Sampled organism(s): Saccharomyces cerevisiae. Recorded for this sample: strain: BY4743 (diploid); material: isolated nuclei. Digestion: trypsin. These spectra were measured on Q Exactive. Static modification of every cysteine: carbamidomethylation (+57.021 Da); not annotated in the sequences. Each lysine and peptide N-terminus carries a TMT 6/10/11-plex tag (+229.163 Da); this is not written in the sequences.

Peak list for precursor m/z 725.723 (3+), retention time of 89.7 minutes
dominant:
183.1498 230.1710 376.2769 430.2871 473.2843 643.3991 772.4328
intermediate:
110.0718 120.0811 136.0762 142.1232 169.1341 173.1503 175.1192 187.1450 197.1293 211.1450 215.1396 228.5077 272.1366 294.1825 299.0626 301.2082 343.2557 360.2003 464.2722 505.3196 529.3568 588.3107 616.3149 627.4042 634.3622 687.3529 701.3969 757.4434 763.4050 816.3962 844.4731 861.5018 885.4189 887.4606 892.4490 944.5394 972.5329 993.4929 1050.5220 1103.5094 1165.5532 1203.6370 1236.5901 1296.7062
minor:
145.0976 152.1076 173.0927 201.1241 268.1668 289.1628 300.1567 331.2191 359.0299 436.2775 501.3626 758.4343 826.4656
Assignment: LSVNNSQPLTEEEEK 99%
Modified residues: only the fixed ones; Formula: C87[13C]8H157N21[15N]2O34; Theoretical neutral mass: 2174.1472 Da; Explained intensity: 39%; Cleavages seen: 13 of 14; Species: Saccharomyces cerevisiae; Precursor neutral mass: 2174.147 Da; Order not fixed by the main ion series: P8-L9
Fragment annotation:
230.1710 cleaved tag
343.2557 b1
376.2769 y1
430.2871 b2
501.3626 a3
505.3196 y2
529.3568 b3
634.3622 y3
643.3991 b4
757.4434 b5
763.4050 y4
826.4656 b6-H2O
844.4731 b6
892.4490 y5
944.5394 a7
972.5329 b7
993.4929 y6
1203.6370 y8